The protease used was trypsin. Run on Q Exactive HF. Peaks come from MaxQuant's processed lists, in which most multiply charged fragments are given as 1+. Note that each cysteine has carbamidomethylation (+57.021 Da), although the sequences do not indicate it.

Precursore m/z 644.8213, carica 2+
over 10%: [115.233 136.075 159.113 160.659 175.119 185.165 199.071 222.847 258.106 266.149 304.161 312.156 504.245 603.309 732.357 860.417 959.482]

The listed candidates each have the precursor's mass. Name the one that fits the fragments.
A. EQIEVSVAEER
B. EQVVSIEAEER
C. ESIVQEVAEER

The answer is C. Matched b and y ions by option: 5 for A, 4 for B and 7 for C.

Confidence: 99%
Fragment annotation:
ion	m/z
y1	175.119
b2-H2O	199.071
y2	304.161
b3-H2O	312.156
y4	504.245
y5	603.309
y6	732.357
y7	860.417
y8	959.482